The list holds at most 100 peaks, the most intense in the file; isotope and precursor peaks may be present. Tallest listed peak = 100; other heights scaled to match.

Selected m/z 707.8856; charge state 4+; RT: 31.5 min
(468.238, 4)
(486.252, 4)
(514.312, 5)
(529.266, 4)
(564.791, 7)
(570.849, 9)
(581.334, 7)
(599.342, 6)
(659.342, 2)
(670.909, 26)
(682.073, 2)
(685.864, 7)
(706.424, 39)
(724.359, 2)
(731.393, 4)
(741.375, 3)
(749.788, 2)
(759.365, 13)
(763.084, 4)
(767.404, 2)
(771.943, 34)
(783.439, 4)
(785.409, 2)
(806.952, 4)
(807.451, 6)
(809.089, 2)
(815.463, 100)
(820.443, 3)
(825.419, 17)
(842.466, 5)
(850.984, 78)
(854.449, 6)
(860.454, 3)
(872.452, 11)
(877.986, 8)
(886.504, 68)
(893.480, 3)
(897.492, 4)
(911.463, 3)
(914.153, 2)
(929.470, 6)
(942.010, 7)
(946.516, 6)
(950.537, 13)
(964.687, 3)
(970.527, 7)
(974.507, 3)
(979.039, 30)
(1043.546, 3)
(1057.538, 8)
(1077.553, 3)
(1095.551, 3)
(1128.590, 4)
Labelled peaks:
ion	m/z
b5-H2O	468.24
b5	486.25
y10 2+	514.31
y11 2+	570.85
b6-H2O	581.33
b6	599.34
y13 2+	670.91
b7-H2O	741.38
b7	759.37
y15 2+	771.94
y16-NH3 2+	806.95
y16-NH3 2+ M+1	807.45
y16 2+	815.46
y17-NH3 2+	842.47
y17 2+	850.98
b8-H2O	854.45
b8	872.45
y18-NH3 2+	877.99
y18 2+	886.50
y9-NH3	897.49
b9-H2O	911.46
b9	929.47
y19-NH3 2+	942.01
y19 2+	950.54
y20-NH3 2+	970.53
y20 2+	979.04
b10	1057.54
b11	1128.59
First choice: SPISTIC[Carbamidomethyl]LGQAASMASLLLAAGAKGQRR
Probability correct: 90%
Other contenders: none found
Modified residues: carbamidomethylation on C7; Monoisotopic mass: 2827.5161 Da; Precursor error: -1.0 ppm; Explained intensity: 78%; Precursor neutral mass: 2827.513 Da; Residues whose order the peaks leave open: S1-T5, M14-A15, S16-L17, L19-R28

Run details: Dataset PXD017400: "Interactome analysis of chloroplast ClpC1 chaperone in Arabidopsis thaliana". The sample was prepared from Arabidopsis thaliana. Digestion: trypsin. Analysis was carried out on Q Exactive.